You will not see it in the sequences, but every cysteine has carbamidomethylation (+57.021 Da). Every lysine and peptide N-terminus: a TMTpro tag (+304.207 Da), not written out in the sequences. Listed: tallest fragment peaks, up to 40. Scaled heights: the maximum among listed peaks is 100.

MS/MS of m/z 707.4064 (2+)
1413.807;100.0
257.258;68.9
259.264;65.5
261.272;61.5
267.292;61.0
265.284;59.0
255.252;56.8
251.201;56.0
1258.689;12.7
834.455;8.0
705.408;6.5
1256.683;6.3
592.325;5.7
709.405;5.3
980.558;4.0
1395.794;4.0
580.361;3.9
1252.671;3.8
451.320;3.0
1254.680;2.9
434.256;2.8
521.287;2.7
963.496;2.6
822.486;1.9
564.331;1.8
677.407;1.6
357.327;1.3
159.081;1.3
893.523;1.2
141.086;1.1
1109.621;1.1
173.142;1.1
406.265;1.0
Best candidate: ESAIEEK
ID confidence: 0.90
Other possibilities: nothing close
PTMs: only the fixed ones
Elemental formula: C49[13C]14H106N10[15N]4O21
Calculated monoisotopic mass: 1412.8008 Da
Share of listed intensity explained: 24%
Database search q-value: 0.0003
Organism: Cricetulus griseus
Neutral mass: 1412.798 Da
Residues whose order the peaks leave open: none
Matched peaks: 451.320 = y1, 580.361 = y2, 709.405 = y3, 822.486 = y4, 893.523 = y5, 980.558 = y6, 434.256 = b1, 521.287 = b2, 592.325 = b3, 705.408 = b4, 834.455 = b5, 963.496 = b6, 406.265 = a1, 564.331 = a3, 1413.807 = precursor

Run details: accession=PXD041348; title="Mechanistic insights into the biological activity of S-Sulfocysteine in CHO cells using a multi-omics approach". Organism(s): Cricetulus griseus. Sample conditions: run type: fraction series; strain: CHO-K1 GS; material: cells; extract: tryptic peptides, high pH reversed-phase fraction; fraction: fraction 1. enzyme=trypsin. MS used: timsTOF Pro.